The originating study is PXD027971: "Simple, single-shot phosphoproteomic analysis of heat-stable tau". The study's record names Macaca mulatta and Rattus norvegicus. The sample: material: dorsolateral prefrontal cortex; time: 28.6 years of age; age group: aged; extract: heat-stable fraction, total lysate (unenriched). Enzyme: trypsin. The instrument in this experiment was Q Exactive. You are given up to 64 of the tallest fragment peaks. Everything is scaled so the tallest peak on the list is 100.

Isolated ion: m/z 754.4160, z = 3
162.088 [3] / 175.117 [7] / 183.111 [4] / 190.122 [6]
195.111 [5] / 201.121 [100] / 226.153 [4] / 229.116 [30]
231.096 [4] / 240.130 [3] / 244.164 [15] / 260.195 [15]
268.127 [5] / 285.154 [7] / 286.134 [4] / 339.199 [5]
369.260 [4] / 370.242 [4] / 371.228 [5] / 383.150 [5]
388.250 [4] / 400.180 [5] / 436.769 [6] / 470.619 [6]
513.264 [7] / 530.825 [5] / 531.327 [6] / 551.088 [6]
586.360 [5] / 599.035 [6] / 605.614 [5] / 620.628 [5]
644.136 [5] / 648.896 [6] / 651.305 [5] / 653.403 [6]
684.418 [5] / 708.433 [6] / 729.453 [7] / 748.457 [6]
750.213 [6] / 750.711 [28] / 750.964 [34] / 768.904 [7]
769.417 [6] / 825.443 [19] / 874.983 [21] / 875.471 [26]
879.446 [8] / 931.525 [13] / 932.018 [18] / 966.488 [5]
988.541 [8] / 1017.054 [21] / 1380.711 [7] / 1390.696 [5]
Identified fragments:
y_2	260.195
y_3	388.250
y_7	879.446
y_8	966.488
y_12	1380.711
y_13(2+)	768.904
y_14(2+)	825.443
y_15(2+)	874.983
y_16(2+)	931.525
y_17(2+)	988.541
y_18(2+)	1017.054
b_2	229.116
b_3	286.134
b_4	400.180
b_5	513.264
y_3-H2O	370.242
y_3-NH3	371.228
b_3-H2O	268.127
b_4-NH3	383.150
a_2	201.121
internal TE	231.096
internal LGN	285.154
internal VLR	369.260
Top candidate: DLGNLVLRPFGLSTENFQIK
How sure: 99%
Formula: C103H165N27O30
Precursor error: +2.0 ppm
Share of listed intensity explained: 53%